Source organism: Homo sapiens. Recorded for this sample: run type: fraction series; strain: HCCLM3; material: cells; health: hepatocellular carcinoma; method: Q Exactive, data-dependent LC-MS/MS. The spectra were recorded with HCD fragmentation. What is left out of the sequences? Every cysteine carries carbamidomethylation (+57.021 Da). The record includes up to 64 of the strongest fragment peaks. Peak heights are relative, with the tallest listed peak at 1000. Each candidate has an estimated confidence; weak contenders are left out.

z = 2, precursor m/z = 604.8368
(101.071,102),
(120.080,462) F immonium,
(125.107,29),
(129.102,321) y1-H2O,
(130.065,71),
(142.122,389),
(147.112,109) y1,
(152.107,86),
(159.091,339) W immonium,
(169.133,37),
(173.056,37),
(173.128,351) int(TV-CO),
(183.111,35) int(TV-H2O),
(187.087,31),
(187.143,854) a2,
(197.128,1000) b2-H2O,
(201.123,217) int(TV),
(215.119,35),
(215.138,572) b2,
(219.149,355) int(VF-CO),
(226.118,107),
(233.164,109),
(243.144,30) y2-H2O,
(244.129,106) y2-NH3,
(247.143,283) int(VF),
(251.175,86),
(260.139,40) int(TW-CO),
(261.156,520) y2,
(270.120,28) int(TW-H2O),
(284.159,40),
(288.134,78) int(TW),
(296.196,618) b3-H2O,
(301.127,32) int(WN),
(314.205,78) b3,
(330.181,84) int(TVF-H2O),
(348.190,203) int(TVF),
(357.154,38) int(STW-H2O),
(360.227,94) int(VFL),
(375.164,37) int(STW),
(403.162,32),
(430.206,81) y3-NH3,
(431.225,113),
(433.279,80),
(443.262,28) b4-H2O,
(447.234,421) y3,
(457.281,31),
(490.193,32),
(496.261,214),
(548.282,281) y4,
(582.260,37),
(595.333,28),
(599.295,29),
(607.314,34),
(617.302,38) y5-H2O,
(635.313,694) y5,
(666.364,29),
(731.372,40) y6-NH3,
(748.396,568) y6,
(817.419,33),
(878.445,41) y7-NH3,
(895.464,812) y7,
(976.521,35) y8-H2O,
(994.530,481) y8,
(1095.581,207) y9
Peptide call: ITVFLSTWNK (secure, 99%)
Modifications: none | Elemental formula: C58H89N13O15 | Theoretical neutral mass: 1207.6601 Da | Intensity explained: 85% | Cleavages seen: 9 of 9 | Species: Homo sapiens | Observed mass: 1207.659 Da